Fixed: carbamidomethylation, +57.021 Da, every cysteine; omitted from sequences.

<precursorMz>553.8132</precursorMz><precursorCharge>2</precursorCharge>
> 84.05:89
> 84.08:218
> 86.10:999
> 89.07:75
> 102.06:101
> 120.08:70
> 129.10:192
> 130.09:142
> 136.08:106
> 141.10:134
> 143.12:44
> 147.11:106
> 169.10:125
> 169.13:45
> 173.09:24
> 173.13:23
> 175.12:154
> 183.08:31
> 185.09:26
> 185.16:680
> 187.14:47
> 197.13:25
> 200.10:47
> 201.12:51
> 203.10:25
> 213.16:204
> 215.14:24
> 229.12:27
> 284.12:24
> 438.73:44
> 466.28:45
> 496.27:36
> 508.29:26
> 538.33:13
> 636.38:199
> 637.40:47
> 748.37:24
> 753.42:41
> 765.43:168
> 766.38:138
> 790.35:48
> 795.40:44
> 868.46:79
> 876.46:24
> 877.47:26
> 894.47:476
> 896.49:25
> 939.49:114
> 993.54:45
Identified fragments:
| m/z | ion |
|---|---|
| 147.11 | y1 |
| 466.28 | y3 |
| 636.38 | y5 |
| 765.43 | y6 |
| 894.47 | y7 |
| 993.54 | y8 |
| 213.16 | b2 |
| 129.10 | y1-H2O |
| 130.09 | y1-NH3 |
| 876.46 | y7-H2O |
| 438.73 | y7-H2O(2+) |
| 185.16 | a2 |
| 201.12 | int. VE-CO |
| 229.12 | int. VE |
| 84.05 | E-H2O immonium |
| 84.08 | K-NH3 immonium |
| 86.10 | L/I immonium |
| 102.06 | E immonium |
| 136.08 | Y immonium |
Top hit: LVEEGIYRK
Confidence: near certain
Elemental formula: C50H83N13O15
Precursor error: -1.2 ppm
Share of listed intensity explained: 71%
Cleavages seen: 6 of 8
Source protein: C2 domain-containing protein (LMXM_14_1440, E9APZ2)
Residues: 532-540

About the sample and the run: Source species: Leishmania mexicana MHOM/GT/2001/U1103. The sample: run type: fraction series; time: promastigote stage; material: deflagellated cell bodies; extract: detergent-soluble (1% octylglucoside supernatant); fraction: gel slice 3. Proteolytic enzyme: trypsin. For these measurements the instrument was Q Exactive.